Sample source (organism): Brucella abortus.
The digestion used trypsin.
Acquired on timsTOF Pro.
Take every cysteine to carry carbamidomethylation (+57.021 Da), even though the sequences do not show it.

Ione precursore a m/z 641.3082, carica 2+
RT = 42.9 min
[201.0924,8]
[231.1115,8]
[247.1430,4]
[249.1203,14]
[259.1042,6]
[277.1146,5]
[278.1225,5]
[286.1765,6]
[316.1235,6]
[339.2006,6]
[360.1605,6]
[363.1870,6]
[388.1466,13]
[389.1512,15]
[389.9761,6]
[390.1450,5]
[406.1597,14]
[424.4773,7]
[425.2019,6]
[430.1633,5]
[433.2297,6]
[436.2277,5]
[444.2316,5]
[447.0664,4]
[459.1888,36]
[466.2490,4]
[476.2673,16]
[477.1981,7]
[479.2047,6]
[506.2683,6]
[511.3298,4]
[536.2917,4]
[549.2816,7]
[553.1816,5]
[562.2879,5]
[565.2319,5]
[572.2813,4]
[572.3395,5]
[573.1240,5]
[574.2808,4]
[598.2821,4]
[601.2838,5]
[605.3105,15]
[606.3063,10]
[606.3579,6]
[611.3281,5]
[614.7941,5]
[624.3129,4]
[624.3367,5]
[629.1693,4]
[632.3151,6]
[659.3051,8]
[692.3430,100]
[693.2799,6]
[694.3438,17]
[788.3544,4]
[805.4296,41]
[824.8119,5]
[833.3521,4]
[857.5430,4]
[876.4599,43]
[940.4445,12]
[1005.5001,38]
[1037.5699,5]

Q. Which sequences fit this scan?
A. EFEALSELMGR 0.99

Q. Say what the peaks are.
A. 249.1203 (a2), 259.1042 (b2-H2O), 277.1146 (b2), 363.1870 (y3), 388.1466 (b3-H2O), 406.1597 (b3), 459.1888 (b4-H2O), 476.2673 (y4), 477.1981 (b4), 572.2813 (b5-H2O), 605.3105 (y5), 632.3151 (parent-H2O++), 659.3051 (b6-H2O), 692.3430 (y6), 788.3544 (b7-H2O), 805.4296 (y7), 876.4599 (y8), 1005.5001 (y9)

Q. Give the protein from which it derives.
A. PepF, oligoendopeptidase F (pepF, Q57A02), residues 89 to 99.